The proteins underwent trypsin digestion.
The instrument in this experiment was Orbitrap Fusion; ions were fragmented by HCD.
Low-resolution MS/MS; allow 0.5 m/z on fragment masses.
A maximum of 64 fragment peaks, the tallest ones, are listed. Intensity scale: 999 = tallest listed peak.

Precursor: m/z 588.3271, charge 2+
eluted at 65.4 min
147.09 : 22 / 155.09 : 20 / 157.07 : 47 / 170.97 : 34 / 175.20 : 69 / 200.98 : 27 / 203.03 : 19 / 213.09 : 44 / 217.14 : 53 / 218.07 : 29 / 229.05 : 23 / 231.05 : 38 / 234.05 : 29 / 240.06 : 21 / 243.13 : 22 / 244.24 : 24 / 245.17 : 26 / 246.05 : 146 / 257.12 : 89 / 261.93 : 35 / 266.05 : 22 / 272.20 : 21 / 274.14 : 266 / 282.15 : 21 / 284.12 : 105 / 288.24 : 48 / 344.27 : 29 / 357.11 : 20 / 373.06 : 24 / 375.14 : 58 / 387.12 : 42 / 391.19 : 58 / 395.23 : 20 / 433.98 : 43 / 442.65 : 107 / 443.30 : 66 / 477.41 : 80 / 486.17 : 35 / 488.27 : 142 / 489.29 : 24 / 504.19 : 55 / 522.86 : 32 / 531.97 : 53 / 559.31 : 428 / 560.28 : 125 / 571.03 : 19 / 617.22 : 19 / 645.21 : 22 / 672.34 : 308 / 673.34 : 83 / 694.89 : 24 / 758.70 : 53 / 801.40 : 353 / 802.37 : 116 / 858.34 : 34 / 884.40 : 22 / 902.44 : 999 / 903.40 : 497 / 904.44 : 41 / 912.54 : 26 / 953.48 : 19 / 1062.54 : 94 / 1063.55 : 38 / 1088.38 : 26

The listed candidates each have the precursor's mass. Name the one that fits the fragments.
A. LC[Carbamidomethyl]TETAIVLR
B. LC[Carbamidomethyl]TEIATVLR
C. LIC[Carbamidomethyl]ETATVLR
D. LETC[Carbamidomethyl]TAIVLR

Answer: B
A count of matched b and y ions gives 12 for A, 14 for B, 9 for C and 10 for D.

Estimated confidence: confident, 99%
Peaks accounted for: y1-H2O 157.07, y1 175.20, a2 246.05, b2 274.14, y2 288.24, b3-H2O 357.11, b3 375.14, y3 387.12, y8-H2O^2 442.65, b4-H2O 486.17, y4 488.27, y4 isotope 489.29, b4 504.19, y5 559.31, y5 isotope 560.28, b5 617.22, y6 672.34, y6 isotope 673.34, y7 801.40, y7 isotope 802.37, y8-H2O 884.40, y8 902.44, y8 isotope 903.40, y9 1062.54, y9 isotope 1063.55